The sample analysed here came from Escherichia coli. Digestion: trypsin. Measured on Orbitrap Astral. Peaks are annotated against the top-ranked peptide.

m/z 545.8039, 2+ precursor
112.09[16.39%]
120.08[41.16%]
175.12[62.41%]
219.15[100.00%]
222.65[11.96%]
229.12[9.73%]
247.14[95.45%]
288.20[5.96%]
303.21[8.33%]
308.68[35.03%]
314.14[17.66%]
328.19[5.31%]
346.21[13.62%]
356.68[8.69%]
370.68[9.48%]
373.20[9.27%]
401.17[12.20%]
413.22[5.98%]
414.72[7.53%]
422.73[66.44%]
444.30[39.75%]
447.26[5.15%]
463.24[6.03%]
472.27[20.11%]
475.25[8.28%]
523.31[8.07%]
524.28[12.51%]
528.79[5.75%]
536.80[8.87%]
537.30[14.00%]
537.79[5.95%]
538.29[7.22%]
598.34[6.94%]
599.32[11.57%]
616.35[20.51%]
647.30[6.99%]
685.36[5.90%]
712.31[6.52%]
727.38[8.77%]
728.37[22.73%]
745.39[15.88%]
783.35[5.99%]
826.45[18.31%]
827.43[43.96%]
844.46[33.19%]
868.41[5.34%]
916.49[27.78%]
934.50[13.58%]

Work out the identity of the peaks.
112.09 = Imm-R-NH3, 120.08 = Imm-F, 175.12 = y1, 219.15 = a2, 229.12 = internal-VE, 247.14 = b2, 308.68 = y5^2, 328.19 = internal-VVE, 346.21 = b3, 373.20 = y6^2, 401.17 = internal-VEGD, 422.73 = y7^2, 444.30 = y3, 447.26 = a4, 472.27 = y8^2, 475.25 = b4, 536.80 = parent-H2O^2, 598.34 = y5-H2O, 599.32 = y5-NH3, 616.35 = y5, 647.30 = b6, 727.38 = y6-H2O, 728.37 = y6-NH3, 745.39 = y6, 826.45 = y7-H2O, 827.43 = y7-NH3, 844.46 = y7, 916.49 = b8

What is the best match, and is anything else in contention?
FVVEGDLRR
Probability correct: 0.99

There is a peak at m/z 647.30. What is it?
m/z 647.30 corresponds to b6, i.e. the first 6 residues (FVVEGD), charge 1+.

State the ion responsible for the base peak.
You are looking at a2 at m/z 219.15, which corresponds to the first 2 residues (FV), charge 1+, minus CO.